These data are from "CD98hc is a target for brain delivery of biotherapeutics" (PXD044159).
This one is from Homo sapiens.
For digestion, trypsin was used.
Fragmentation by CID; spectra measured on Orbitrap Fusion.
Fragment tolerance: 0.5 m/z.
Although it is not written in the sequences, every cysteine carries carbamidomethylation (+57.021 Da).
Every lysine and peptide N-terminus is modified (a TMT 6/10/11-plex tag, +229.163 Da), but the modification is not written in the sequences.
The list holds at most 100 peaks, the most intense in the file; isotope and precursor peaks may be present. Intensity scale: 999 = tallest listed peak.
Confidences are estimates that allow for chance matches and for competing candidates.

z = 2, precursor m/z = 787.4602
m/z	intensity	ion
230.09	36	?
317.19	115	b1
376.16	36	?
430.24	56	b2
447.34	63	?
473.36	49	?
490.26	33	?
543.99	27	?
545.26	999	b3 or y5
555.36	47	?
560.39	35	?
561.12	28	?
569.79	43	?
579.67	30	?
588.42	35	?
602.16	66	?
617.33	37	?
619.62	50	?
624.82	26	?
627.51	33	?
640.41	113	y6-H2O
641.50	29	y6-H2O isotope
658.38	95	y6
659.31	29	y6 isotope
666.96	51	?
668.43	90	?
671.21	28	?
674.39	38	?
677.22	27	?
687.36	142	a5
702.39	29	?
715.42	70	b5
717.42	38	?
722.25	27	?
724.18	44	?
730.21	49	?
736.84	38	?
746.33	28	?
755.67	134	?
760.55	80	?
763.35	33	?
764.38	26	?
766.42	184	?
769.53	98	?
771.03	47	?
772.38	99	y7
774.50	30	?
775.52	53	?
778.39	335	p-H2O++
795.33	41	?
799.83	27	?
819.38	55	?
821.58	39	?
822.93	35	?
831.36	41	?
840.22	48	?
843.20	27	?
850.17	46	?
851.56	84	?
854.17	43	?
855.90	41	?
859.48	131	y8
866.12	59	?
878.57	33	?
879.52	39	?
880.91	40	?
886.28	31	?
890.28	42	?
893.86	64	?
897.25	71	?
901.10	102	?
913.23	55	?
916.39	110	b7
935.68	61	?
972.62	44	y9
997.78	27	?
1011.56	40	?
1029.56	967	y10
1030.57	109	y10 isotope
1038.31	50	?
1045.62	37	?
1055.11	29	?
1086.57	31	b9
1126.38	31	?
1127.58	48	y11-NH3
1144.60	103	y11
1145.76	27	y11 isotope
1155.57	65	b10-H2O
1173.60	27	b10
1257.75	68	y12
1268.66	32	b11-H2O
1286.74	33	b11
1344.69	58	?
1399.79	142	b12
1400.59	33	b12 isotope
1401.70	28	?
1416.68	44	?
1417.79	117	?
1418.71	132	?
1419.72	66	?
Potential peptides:
1) SLDGISNIGSIIR, 99%
Mods: only the fixed ones; Molecular formula: C65[13C]4H121N18[15N]O22; Mass error: +1.3 ppm; Matched intensity: 53%; Bonds covered: 11 of 12; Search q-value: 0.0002; Protein match: Phospholipid scramblase 4 (PLSCR4, Q9NRQ2); Location: 265-277; Organism: Homo sapiens; Stretches of unproven order: I8-G9